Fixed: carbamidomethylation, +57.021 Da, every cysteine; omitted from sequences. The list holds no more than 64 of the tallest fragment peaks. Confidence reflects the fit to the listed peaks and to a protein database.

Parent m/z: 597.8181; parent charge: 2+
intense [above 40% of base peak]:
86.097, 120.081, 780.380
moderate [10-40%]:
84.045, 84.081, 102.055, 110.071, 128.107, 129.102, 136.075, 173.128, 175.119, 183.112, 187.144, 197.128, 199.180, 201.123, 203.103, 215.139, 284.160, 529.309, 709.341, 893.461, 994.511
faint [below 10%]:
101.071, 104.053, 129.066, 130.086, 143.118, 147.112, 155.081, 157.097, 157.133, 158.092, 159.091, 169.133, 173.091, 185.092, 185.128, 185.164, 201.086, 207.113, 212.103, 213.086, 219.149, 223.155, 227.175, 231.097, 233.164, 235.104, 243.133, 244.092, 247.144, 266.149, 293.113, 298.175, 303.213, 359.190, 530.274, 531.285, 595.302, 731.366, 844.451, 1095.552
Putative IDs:
- VTTLANCFLR [very strong, 99%]
Precursor mass error: -0.9 ppm | Intensity explained: 56% | Bonds covered: 7 of 9 | Precursor neutral mass: 1193.622 Da
Assignments:
86.097  imm. L/I
120.081  imm. F
780.380  y6
175.119  y1
215.139  internal-TL
173.128  a2
187.144  internal-TL-CO
994.511  y8
201.123  b2
709.341  y5
284.160  b3-H2O
183.112  b2-H2O
893.461  y7
197.128  internal-TL-H2O
203.103  internal-TT
185.092  internal-TT-H2O
595.302  y4
157.133  internal-LA-CO
158.092  y1-NH3
185.128  internal-LA
1095.552  y9

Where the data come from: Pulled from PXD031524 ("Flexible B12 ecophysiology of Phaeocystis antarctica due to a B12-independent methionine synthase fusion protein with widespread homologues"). Source organism: Phaeocystis antarctica. Enzymatic digestion was performed using trypsin. Which instrument? Q Exactive.